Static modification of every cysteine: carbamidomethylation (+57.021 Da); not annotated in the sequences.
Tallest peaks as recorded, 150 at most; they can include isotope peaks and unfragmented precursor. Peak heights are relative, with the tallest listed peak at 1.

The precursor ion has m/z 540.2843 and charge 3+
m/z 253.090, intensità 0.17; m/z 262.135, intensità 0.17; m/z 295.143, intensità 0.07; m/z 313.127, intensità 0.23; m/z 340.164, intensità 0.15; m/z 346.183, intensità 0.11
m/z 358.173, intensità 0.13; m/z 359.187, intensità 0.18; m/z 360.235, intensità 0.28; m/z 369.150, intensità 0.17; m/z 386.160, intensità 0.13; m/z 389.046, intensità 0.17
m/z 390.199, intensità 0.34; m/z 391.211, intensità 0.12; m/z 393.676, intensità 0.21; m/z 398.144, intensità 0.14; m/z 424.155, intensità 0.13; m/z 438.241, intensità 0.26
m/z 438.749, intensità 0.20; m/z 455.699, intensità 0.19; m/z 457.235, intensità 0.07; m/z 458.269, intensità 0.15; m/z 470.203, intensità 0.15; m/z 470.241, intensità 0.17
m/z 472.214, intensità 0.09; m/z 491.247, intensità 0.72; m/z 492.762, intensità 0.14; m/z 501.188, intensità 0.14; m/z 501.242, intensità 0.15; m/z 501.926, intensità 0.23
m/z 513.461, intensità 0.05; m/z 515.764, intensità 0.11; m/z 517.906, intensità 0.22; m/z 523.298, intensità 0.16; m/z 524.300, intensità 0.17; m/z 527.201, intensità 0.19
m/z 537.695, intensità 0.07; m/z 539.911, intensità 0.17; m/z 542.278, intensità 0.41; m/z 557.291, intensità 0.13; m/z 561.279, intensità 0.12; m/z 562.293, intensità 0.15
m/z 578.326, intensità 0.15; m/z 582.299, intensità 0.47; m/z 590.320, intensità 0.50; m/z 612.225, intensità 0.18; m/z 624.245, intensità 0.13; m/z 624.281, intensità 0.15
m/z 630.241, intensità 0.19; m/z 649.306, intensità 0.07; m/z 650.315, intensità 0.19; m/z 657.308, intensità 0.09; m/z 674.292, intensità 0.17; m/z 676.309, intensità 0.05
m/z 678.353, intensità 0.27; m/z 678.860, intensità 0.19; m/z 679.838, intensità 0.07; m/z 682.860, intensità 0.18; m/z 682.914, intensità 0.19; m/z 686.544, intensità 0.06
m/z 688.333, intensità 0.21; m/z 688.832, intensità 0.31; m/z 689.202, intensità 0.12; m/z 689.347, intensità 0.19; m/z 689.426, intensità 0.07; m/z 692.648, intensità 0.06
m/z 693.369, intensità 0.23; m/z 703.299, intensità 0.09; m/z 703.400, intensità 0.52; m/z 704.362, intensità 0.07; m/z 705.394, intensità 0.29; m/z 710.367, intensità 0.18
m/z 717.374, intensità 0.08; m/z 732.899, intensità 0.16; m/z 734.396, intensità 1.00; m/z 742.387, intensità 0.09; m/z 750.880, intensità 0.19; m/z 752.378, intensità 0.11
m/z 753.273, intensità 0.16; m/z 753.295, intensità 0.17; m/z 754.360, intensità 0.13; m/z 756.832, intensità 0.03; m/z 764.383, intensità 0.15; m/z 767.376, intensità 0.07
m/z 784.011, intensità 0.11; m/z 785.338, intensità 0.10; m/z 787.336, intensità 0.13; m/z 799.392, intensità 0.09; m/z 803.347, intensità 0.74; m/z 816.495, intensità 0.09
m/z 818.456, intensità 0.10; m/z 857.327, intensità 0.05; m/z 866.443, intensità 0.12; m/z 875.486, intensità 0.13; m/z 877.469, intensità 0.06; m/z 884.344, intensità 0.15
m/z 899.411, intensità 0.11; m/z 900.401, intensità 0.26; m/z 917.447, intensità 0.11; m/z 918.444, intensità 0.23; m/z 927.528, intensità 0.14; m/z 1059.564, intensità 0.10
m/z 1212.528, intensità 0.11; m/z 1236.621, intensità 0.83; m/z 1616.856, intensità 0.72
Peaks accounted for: y2 262.135, y3 390.199, y4 491.247, y5 590.320, y6 703.400, y13-NH3²⁺ 750.880, b7-H2O 785.338, b7 803.347, y7 816.495, b8-NH3 899.411, y8-H2O 927.528, y9 1059.564
Best candidate: TTDNKNEILVTQDK (confidence 0.99)
Theoretical neutral mass: 1617.8210 Da | Precursor mass error: +6.2 ppm | Intensity explained: 19% | Backbone bonds with an ion: 7 of 13 | From protein: TonB-dependent receptor (Fjoh_1696, A5FJ96) | Position in protein: 727-740 | Taxon: Flavobacterium johnsoniae | Neutral mass: 1617.831 Da | Residues the ladder does not order: T1-K5, N6-E7, D13-K14
Likely interfering peptide: MHEEPEMPNYGKR (3+, m/z 539.91): y3 360.235, y4 523.298, b5 624.245, y6 734.396

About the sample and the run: Species sampled: Flavobacterium johnsoniae. Sample conditions: medium: CYE medium. Proteins were digested with trypsin. Mass spectrometer used: timsTOF Pro.